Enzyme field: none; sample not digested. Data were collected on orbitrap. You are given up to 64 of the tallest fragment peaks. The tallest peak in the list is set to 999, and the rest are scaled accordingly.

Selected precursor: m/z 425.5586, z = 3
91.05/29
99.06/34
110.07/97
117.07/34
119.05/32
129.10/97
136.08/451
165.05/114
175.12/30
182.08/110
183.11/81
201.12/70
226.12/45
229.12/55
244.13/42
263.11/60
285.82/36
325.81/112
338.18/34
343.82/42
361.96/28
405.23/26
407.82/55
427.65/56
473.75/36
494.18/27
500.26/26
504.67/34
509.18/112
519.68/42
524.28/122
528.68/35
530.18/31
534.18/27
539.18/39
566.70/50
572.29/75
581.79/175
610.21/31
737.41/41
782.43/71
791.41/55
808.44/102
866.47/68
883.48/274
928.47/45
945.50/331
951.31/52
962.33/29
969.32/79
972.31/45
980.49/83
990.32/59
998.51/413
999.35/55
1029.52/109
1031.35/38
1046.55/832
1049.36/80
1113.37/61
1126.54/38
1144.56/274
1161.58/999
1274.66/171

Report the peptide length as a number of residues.
The peptide is 10 residues long.

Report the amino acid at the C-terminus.
Y = tyrosine.

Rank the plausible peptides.
LDTHGRKERY, probability 99%

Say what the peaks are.
- immonium H, 110.07
- immonium Y, 136.08
- y1, 182.08
- a2, 201.12
- b2, 229.12
- y2, 338.18
- y9-H2O++, 572.29
- b7-NH3, 791.41
- b7, 808.44
- y7-NH3, 928.47
- y7, 945.50
- y8-NH3, 1029.52
- y8, 1046.55
- y9-NH3, 1144.56
- y9, 1161.58
- precursor, 1274.66

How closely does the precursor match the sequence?
The deviation from the calculated m/z of 425.5582 is +1.0 ppm.

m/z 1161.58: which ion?
The ion observed at m/z 1161.58 is y9. It represents the last 9 residues (DTHGRKERY), charge 1+.

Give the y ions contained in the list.
y1, y2, y7, y8 and y9.